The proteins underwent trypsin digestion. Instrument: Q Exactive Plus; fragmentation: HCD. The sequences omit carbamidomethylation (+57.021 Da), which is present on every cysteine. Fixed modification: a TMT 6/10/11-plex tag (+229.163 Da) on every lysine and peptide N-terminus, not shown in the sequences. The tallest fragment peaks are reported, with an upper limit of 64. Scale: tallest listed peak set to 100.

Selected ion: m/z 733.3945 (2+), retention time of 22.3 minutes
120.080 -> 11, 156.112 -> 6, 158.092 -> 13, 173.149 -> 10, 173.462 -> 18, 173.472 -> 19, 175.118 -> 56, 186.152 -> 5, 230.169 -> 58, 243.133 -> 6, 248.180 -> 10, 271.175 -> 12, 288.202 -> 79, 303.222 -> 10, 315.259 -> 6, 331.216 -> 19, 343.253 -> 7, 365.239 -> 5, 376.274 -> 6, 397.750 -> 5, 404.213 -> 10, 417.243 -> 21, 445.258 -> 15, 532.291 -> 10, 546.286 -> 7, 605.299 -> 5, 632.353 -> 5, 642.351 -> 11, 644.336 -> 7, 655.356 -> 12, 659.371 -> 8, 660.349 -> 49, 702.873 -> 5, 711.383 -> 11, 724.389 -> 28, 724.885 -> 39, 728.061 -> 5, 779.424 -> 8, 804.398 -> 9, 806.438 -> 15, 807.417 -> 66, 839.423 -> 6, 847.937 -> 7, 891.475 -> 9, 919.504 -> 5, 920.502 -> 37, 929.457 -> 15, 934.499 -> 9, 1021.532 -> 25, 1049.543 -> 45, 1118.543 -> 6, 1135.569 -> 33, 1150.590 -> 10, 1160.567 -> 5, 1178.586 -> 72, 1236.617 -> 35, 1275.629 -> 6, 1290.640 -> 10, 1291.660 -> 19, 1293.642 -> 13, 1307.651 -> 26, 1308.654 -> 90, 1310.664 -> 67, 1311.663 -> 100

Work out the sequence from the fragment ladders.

Precursor m/z = 733.3945, charge = 2+, neutral mass = 1464.774 Da.

y ladder from the C-terminus, baseline water + proton = 19.018:
y1 175.118: +156.100 = R
y2 288.202: +113.084 = L/I
y3 417.243: +129.041 = E
y4 546.286: +129.043 = E
y5 659.371: +113.085 = L/I
y6 806.438: +147.067 = F
y7 934.499: +128.061 = Q
y8 1021.532: +87.033 = S
y9 1135.569: +114.037 = N
The whole peptide (MH+) lies 330.21 above the last y ion, matching T with the terminal +229.16

The b ladder begins at 1.007 (a proton) and is read from the N-terminus:
b1 331.216: +330.209 = T with the terminal +229.16
b2 445.258: +114.042 = N
b3 532.291: +87.033 = S
b4 660.349: +128.058 = Q
b5 807.417: +147.068 = F
b6 920.502: +113.085 = L/I
b7 1049.543: +129.041 = E
b8 1178.586: +129.043 = E
b9 1291.660: +113.074 = L/I
Final b -> MH+ less water: 156.11 = R

The spectrum is assigned to TNSQFIEELR, calculated mass 1464.778 Da. Caveat: nothing in these steps tells L from I.

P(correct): 99%
Annotated peaks:
y2	288.202
b8	1178.586
b5	807.417
tag ion	230.169
y1	175.118
b4	660.349
b7	1049.543
precursor-NH3^2	724.885
b6	920.502
y9	1135.569
precursor-H2O^2	724.389
y8	1021.532
y3	417.243
b1	331.216
b9	1291.660
b2	445.258
y6	806.438
y1-NH3	158.092
y2-NH3	271.175
immonium F	120.080
b3	532.291
a8	1150.590
a1	303.222
y7	934.499
y5	659.371
a5	779.424
y4	546.286
y9-NH3	1118.543
int IE	243.133
b8-H2O	1160.567
a4	632.353